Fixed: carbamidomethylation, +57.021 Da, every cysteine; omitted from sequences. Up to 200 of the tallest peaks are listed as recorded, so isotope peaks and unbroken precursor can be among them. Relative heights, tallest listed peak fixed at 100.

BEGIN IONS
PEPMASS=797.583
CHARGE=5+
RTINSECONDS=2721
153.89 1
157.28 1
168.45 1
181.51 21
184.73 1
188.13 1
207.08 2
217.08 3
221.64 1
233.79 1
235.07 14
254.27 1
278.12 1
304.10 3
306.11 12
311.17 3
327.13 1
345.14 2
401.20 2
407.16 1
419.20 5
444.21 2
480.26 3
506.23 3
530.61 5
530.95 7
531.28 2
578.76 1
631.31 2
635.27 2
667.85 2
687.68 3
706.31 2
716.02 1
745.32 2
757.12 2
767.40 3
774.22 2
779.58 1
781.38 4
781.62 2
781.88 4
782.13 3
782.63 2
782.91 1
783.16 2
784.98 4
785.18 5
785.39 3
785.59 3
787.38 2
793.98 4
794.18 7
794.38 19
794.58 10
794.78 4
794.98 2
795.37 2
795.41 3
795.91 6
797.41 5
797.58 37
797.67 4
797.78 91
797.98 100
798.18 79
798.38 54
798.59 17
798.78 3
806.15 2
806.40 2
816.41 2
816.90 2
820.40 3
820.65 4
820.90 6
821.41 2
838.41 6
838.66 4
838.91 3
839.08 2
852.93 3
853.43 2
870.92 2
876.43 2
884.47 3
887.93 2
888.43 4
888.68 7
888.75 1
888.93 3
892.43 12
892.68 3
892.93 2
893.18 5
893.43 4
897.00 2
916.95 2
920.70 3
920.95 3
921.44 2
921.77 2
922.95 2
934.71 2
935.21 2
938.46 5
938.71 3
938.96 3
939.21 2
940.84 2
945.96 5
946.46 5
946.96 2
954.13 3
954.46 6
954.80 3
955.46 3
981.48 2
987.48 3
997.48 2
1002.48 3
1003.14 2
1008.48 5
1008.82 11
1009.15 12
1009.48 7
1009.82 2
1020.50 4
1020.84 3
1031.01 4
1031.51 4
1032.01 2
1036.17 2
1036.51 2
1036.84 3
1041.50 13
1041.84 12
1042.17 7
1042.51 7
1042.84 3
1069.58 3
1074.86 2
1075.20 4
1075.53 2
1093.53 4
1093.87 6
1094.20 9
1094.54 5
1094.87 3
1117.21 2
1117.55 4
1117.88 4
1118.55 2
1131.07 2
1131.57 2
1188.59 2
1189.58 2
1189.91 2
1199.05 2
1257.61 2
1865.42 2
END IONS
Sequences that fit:
  M[+15.9949]SALSEAGVVYVM[+15.9949]THDSIGLGEDGPTHQPIEHLASFR (prob. 0.99)
PTMs: oxidation on M1 and oxidation on M13
Chemical formula: C172H267N47O58S2
Monoisotopic mass: 3982.8830 Da
Share of listed intensity explained: 63%
Bond coverage: 19 of 36
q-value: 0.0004
Source protein: transketolase (CHLRE_02g080200v5, A8IAN1)
Location: 500-536
Species: Chlamydomonas reinhardtii
Neutral mass: 3982.879 Da
Fragment assignments: 480.26 is y4, 1069.58 is y9, 667.85 is y11^2, 795.41 is y14^2, 530.61 is y14^3, 852.93 is y15^2, 945.96 is y17^2, 1031.01 is y19^2, 687.68 is y19^3, 1131.07 is y21^2, 1188.59 is y22^2, 838.41 is y23^3, 954.13 is y26^3, 1008.48 is y27^3, 1041.50 is y28^3, 1093.53 is y30^3, 1117.21 is y31^3, 235.07 is b2, 306.11 is b3, 419.20 is b4, 506.23 is b5, 635.27 is b6, 706.31 is b7, 745.32 is b8-H2O, 207.08 is a2, 278.12 is a3, 793.98 is prec-H2O^5, 794.18 is prec-NH3^5, 797.58 is prec^5, 345.14 is internal SEAG, 401.20 is internal ALSE, 530.95 is y14^3 M+1, 531.28 is y14^3 M+2, 794.38 is prec-NH3^5 M+1, 794.58 is prec-NH3^5 M+2, 794.78 is prec-NH3^5 M+3, 795.91 is y14^2 M+1, 797.78 is prec^5 M+1, 797.98 is prec^5 M+2, 798.18 is prec^5 M+3, 853.43 is y15^2 M+1, 946.46 is y17^2 M+1, 946.96 is y17^2 M+2, 954.46 is y26^3 M+1, 954.80 is y26^3 M+2, 1008.82 is y27^3 M+1, 1009.15 is y27^3 M+2, 1009.48 is y27^3 M+3, 1031.51 is y19^2 M+1, 1032.01 is y19^2 M+2, 1041.84 is y28^3 M+1, 1042.17 is y28^3 M+2, 1042.51 is y28^3 M+3, 1093.87 is y30^3 M+1, 1094.20 is y30^3 M+2, 1094.54 is y30^3 M+3, 1117.55 is y31^3 M+1, 1117.88 is y31^3 M+2, 1131.57 is y21^2 M+1

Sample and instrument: The sample was sourced from Chlamydomonas reinhardtii. Recorded for this sample: strain: CC-4422 (dhc1b-3, mt+); genotype: dhc1b-3 temperature-sensitive dynein-2 heavy chain mutant; material: cilia; treatment: 34 °C for 10 hours, in situ DSSO cross-linking; medium: Tris-acetate-phosphate (TAP); extract: DSSO cross-linked peptides, size exclusion chromatography fraction; fraction: SEC A4. The protease used was trypsin. Spectra from Orbitrap Eclipse.